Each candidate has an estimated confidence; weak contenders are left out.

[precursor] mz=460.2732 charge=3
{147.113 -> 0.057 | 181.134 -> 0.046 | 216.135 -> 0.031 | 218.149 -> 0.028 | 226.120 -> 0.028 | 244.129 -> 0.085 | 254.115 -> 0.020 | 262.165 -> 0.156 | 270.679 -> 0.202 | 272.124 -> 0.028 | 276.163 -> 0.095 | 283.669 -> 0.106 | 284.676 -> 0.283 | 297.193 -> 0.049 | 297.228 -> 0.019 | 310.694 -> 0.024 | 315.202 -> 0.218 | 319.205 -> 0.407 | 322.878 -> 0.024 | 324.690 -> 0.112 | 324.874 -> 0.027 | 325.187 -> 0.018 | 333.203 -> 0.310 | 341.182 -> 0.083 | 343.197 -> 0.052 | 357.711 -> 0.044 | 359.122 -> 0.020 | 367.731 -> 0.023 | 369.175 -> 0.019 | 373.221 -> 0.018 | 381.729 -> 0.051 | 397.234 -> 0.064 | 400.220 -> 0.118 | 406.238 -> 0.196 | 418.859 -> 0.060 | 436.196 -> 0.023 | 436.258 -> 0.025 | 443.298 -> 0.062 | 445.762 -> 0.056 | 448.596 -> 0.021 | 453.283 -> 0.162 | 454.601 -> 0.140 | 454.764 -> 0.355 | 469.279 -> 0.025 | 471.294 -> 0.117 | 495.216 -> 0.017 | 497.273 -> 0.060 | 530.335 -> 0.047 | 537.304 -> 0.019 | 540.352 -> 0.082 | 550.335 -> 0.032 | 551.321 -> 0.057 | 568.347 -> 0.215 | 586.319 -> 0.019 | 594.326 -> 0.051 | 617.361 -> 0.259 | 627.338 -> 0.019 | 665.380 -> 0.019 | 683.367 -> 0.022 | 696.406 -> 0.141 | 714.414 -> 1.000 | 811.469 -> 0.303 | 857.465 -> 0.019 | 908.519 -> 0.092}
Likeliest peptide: KDKVPPPSSKPAK
Chance of being right: 99%
Not ruled out: none in contention
Formula: C62H107N17O18
Monoisotopic mass: 1377.7980 Da
Precursor error: -0.2 ppm
Intensity explained: 78%
Bond coverage: 10 of 12
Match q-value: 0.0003
Neutral mass: 1377.798 Da
Ions assigned:
{147.113 -> 0.057 y1 | 181.134 -> 0.046 n/a | 216.135 -> 0.031 a2 | 218.149 -> 0.028 y2 | 226.120 -> 0.028 b2-H2O | 244.129 -> 0.085 b2 | 254.115 -> 0.020 PSS-H2O internal | 262.165 -> 0.156 n/a | 270.679 -> 0.202 n/a | 272.124 -> 0.028 PSS internal | 276.163 -> 0.095 b5-NH3++ | 283.669 -> 0.106 n/a | 284.676 -> 0.283 b5++ | 297.193 -> 0.049 y3-H2O | 297.228 -> 0.019 n/a | 310.694 -> 0.024 n/a | 315.202 -> 0.218 y3 | 319.205 -> 0.407 n/a | 322.878 -> 0.024 n/a | 324.690 -> 0.112 b6-NH3++ | 324.874 -> 0.027 n/a | 325.187 -> 0.018 n/a | 333.203 -> 0.310 b6++ | 341.182 -> 0.083 n/a | 343.197 -> 0.052 DKV internal | 357.711 -> 0.044 y7++ | 359.122 -> 0.020 n/a | 367.731 -> 0.023 n/a | 369.175 -> 0.019 PPSS internal | 373.221 -> 0.018 n/a | 381.729 -> 0.051 b7++ | 397.234 -> 0.064 y8-H2O++ | 400.220 -> 0.118 PSSK internal | 406.238 -> 0.196 y8++ | 418.859 -> 0.060 n/a | 436.196 -> 0.023 n/a | 436.258 -> 0.025 n/a | 443.298 -> 0.062 y4 | 445.762 -> 0.056 y9-H2O++ | 448.596 -> 0.021 n/a | 453.283 -> 0.162 b4-H2O | 454.601 -> 0.140 p-NH3+++ | 454.764 -> 0.355 y9++ | 469.279 -> 0.025 n/a | 471.294 -> 0.117 b4 | 495.216 -> 0.017 n/a | 497.273 -> 0.060 PPSSK internal | 530.335 -> 0.047 y5 | 537.304 -> 0.019 n/a | 540.352 -> 0.082 a5 | 550.335 -> 0.032 b5-H2O | 551.321 -> 0.057 b5-NH3 | 568.347 -> 0.215 b5 | 586.319 -> 0.019 n/a | 594.326 -> 0.051 PPPSSK internal | 617.361 -> 0.259 y6 | 627.338 -> 0.019 n/a | 665.380 -> 0.019 n/a | 683.367 -> 0.022 n/a | 696.406 -> 0.141 y7-H2O | 714.414 -> 1.000 y7 | 811.469 -> 0.303 y8 | 857.465 -> 0.019 n/a | 908.519 -> 0.092 y9}

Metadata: The sample was prepared from Arabidopsis thaliana. Proteolysis was carried out with trypsin.